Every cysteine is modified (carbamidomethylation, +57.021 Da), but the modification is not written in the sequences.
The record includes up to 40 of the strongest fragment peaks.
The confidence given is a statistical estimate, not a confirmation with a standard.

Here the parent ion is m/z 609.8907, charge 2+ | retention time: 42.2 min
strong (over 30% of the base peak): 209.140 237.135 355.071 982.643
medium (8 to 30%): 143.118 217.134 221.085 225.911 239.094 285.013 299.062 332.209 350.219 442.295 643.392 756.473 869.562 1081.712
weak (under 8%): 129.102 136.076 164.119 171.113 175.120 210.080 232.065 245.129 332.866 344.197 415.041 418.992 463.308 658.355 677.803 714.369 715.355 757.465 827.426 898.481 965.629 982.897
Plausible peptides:
  HVLLLQLLNR (prob. 0.99)
Matched intensity: 54%
Bonds covered: 6 of 9
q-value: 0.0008
Measured neutral mass: 1217.767 Da
Residues the ladder does not order: Q6-N9
Labelled peaks:
y1 175.120
y5 643.392
y6 756.473
y7 869.562
y8 982.643
y9 1081.712
b2 237.135
b3 350.219
b4 463.308
y8-NH3 965.629
b3-H2O 332.209
a2 209.140

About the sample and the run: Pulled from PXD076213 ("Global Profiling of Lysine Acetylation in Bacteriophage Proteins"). The proteins underwent trypsin digestion. Mass spectrometer Q Exactive HF, fragmentation HCD.